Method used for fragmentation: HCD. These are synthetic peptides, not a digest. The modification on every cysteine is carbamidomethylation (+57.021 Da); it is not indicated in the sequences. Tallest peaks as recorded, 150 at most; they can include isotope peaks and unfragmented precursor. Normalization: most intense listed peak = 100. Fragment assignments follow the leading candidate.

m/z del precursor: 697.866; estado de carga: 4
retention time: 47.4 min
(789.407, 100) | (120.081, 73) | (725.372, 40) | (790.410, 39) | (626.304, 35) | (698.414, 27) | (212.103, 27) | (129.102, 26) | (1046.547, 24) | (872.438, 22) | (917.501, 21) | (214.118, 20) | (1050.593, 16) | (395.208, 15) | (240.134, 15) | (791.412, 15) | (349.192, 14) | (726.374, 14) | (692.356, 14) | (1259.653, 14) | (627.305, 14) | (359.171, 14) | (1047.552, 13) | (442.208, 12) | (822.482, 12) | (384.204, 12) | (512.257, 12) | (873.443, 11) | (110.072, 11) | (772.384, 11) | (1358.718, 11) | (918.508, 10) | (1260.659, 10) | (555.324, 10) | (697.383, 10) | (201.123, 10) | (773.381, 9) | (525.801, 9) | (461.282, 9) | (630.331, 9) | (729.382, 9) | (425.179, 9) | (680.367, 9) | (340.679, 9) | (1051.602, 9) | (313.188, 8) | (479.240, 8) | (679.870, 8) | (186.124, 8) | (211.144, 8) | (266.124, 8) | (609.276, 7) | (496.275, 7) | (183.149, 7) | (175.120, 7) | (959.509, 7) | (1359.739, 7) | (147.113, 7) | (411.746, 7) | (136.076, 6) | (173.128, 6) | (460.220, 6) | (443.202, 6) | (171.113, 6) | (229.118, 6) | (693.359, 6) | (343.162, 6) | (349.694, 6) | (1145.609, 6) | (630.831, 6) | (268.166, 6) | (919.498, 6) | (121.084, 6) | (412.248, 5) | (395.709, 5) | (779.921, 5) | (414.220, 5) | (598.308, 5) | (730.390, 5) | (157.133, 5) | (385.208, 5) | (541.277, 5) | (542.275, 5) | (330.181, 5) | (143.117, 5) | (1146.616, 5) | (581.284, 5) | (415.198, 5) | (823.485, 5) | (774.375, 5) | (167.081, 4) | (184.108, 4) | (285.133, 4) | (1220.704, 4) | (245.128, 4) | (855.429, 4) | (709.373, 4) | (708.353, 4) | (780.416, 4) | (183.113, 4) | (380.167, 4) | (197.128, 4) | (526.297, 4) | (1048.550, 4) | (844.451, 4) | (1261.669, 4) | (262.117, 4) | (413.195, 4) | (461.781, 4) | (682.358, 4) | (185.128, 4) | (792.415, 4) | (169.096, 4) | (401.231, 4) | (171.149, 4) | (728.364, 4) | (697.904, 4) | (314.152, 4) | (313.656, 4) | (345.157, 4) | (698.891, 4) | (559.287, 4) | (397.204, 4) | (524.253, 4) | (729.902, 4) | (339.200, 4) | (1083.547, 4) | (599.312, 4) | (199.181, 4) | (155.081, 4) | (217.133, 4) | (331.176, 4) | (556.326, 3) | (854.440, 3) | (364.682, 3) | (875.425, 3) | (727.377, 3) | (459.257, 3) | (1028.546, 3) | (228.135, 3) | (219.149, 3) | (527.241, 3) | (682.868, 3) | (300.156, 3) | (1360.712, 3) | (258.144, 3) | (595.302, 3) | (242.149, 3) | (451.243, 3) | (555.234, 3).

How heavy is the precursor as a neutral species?
(m/z − 1.00728) × 4 = 2787.435 Da.

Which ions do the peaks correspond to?
ion	m/z
y1 +R	175.120
y4 +CFL	595.302
y5 +P	692.356
y6 +P	789.407
y6^2	395.208
y7 +K	917.501
y7^2	459.257
y8 +E	1046.547
y9 +V	1145.609
y10 +N	1259.653
y10^2	630.331
y11 +V	1358.718
y11^2	679.870
y13^2 +TV	779.921
b3 +VFH	384.204
b4 +Q	512.257
b5 +N	626.304
b5^2	313.656
b6 +V	725.372
b7 +F	872.438
b9 +PN	1083.547
y6-NH3	772.384
y8-H2O	1028.546
y14-H2O^2	844.451
b5-NH3	609.276
b6-NH3	708.353
b7-H2O	854.440
a2	219.149
a5	598.308
internal TV-CO	173.128
internal TV-H2O	183.113
internal PN-CO	184.108
internal NV-CO	186.124
internal TV	201.123
internal PN	212.103
internal NV	214.118
internal FP-CO	217.133
internal VE	229.118
internal EK-H2O	240.134
internal FP	245.128
internal EK	258.144
internal NF	262.117
internal HQ	266.124
internal FH	285.133
internal VVN	313.188
internal NVE	343.162
internal FPN	359.171
internal HQN	380.167
internal FHQ	413.195
internal PNFT	460.220
internal HQNV	479.240
internal PNFTV	559.287
Imm-H	110.072
Imm-F	120.081
Imm-F+i	121.084
b3+i	385.208
y6^2+i	395.709
a5+i	599.312
b5+i	627.305
y10^2+i	630.831
y11^2+i	680.367
y5+i	693.359
b6+i	726.374
b6+2i	727.377
y6-NH3+i	773.381
y13^2+i	780.416
y6+i	790.410
y6+2i	791.412
y6+3i	792.415
b7+i	873.443
y7+i	918.508
y8+i	1047.552
y8+2i	1048.550
y9+i	1146.616
y10+i	1260.659
y10+2i	1261.669

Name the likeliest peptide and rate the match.
VFHQNVFPNFTVVNVEKPPCFLR (prob. 0.99)

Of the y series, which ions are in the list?
y1, y4, y5, y6, y7, y8, y9, y10, y11 and y13.

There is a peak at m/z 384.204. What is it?
That's b3 at m/z 384.204, in other words the first 3 residues (VFH), charge 1+.

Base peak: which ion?
The peak at m/z 789.407 is the ion y6, which here means the last 6 residues (PPCFLR), charge 1+.